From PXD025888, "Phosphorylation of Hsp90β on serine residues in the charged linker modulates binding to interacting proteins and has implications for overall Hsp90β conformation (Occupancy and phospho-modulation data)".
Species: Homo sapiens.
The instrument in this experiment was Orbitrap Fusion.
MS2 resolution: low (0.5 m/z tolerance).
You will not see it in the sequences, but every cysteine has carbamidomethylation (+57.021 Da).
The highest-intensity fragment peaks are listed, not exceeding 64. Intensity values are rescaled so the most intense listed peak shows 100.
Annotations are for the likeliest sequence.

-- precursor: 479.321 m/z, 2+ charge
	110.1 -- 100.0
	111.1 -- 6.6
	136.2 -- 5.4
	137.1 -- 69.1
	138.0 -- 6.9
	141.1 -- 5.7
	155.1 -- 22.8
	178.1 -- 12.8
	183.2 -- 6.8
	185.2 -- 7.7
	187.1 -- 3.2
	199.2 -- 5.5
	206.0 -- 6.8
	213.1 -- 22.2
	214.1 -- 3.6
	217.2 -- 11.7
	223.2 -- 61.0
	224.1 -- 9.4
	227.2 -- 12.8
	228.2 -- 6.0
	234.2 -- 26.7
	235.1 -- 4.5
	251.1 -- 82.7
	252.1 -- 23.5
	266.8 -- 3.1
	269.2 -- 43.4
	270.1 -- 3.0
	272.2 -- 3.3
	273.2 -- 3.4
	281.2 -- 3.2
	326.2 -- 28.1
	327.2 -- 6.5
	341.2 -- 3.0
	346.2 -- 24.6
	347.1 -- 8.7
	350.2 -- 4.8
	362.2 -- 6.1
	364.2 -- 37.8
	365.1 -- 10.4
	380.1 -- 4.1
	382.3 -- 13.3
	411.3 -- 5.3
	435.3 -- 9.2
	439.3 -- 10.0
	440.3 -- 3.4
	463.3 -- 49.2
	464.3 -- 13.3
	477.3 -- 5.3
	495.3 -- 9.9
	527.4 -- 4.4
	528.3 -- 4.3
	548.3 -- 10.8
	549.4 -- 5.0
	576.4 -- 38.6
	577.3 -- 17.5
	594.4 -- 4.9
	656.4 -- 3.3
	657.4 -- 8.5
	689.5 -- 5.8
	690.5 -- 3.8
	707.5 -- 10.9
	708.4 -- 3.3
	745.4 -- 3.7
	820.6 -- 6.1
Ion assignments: 155.1: y(1) +K[+8.0142], 269.2: y(2) +N, 382.3: y(3) +I, 495.3: y(4) +L, 594.4: y(5) +V, 707.5: y(6) +I, 820.6: y(7) +L, 251.1: b(2) +HL, 364.2: b(3) +I, 463.3: b(4) +V, 576.4: b(5) +L, 689.5: b(6) +I, 137.1: y(1)-H2O, 477.3: y(4)-H2O, 346.2: b(3)-H2O, 223.2: a(2), 435.3: a(4), 548.3: a(5), 365.1: b(3) isotope, 464.3: b(4) isotope, 708.4: y(6) isotope
Proposed sequence: HLIVLINK[+8.0142]
Estimated confidence: 0.99
Share of listed intensity explained: 55%
Bond coverage: 7 of 7
Measured neutral mass: 956.627 Da
Stretches of unproven order: none